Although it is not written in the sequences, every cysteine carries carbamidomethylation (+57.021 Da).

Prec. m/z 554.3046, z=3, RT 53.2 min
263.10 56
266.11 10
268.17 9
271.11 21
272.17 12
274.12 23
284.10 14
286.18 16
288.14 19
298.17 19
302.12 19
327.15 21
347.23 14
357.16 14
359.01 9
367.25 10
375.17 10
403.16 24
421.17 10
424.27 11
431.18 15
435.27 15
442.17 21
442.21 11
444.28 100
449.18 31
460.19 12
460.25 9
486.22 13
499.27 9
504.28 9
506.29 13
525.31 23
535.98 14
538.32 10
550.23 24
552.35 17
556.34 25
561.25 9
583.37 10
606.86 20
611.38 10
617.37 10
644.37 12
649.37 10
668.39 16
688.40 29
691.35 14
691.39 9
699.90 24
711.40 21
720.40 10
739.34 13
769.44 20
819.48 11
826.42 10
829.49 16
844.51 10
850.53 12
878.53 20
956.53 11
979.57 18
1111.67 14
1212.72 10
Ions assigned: 444.28 y4; 263.10 b2; 449.18 b3; 688.40 y6; 556.34 y10++; 699.90 y12++; 550.23 b4; 403.16 DWT internal; 606.86 y11++; 1111.67 y10; 347.23 y3; 424.27 GPLR internal; 442.21 WTGP internal; 1212.72 y11; 844.51 y7; 367.25 PLR internal; 268.17 GPL internal; 691.39 y12-NH3++
Ranking:
1) FDWTGPLRPFPISK, confident
Precursor error: +8.8 ppm
Intensity explained: 40%
Bond coverage: 7 of 13
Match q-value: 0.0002
Organism: Hordeum vulgare
Observed mass: 1659.892 Da

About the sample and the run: The sample analysed here came from Hordeum vulgare. The sample: strain: Morex. The enzyme used for digestion was trypsin. Acquisition instrument: maXis.